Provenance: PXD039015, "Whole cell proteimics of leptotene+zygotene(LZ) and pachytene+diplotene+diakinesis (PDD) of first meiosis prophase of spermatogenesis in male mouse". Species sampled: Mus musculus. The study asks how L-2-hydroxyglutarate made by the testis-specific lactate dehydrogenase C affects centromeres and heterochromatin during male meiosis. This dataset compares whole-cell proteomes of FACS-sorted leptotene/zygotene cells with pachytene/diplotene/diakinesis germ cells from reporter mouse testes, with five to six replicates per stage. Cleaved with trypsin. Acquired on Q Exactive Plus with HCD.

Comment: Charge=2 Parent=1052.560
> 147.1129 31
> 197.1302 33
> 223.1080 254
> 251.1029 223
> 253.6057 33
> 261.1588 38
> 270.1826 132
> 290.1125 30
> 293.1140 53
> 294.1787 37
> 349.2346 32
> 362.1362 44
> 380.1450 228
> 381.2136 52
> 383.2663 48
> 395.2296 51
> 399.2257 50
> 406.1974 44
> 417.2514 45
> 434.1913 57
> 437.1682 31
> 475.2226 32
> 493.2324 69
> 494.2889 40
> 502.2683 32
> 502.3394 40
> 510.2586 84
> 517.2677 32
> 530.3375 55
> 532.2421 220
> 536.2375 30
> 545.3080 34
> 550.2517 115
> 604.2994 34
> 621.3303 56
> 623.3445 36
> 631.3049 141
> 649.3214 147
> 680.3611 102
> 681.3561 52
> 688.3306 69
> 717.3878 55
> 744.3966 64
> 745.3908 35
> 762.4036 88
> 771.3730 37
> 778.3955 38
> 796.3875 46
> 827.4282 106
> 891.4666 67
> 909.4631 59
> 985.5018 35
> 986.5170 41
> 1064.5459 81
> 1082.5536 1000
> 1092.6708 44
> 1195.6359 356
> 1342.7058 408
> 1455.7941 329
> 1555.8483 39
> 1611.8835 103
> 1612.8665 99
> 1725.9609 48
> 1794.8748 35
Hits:
* SYELGVLFLPSAFGLDTFK, 0.99
Molecular formula: C102H150N20O28; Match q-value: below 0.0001
Matched peaks: [(147.1129, "y1"), (223.1080, "a2"), (251.1029, "b2"), (261.1588, "int. LF"), (270.1826, "int. LGV"), (293.1140, "int. YE"), (294.1787, "y2"), (362.1362, "b3-H2O"), (380.1450, "b3"), (383.2663, "int. LGVL"), (395.2296, "y3"), (399.2257, "int. ELGV"), (406.1974, "int. YEL"), (417.2514, "int. GVLF"), (475.2226, "b4-H2O"), (493.2324, "b4"), (510.2586, "y4"), (532.2421, "b5-H2O"), (550.2517, "b5"), (623.3445, "y5"), (631.3049, "b6-H2O"), (649.3214, "b6"), (680.3611, "y6"), (744.3966, "b7-H2O"), (762.4036, "b7"), (827.4282, "y7"), (891.4666, "b8-H2O"), (909.4631, "b8"), (985.5018, "y9"), (1064.5459, "y10-H2O"), (1082.5536, "y10"), (1195.6359, "y11"), (1342.7058, "y12"), (1455.7941, "y13"), (1611.8835, "y15")]